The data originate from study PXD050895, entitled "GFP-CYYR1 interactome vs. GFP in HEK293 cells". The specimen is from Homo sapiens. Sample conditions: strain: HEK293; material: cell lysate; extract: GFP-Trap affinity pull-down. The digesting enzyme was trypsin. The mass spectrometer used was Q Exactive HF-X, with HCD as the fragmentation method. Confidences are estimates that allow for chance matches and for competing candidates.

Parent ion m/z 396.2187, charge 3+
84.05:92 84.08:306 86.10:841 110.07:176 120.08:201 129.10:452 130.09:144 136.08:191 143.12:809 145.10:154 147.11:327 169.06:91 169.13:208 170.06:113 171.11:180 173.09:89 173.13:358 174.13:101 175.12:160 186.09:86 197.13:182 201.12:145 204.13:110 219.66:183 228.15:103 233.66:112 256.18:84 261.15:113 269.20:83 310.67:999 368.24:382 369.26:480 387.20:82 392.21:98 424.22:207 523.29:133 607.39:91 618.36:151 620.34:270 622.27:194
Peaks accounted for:
147.11,y1 +K
204.13,y2 +G
392.21,y4 +ST
622.27,y6 +DD
256.18,b2 +VR
369.26,b3 +L
233.66,b4++ +P
129.10,y1-H2O
130.09,y1-NH3
120.08,b2-NH3++
84.08,imm. K-NH3
86.10,imm. L/I
Ranking:
1) VRLPVDDSTGK | very high
Mods: none
Elemental formula: C50H87N15O18
Intensity explained: 36%
Bond coverage: 7 of 10
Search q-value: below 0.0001
Organism: Homo sapiens
Order taken from the database: V1-R2, S8-T9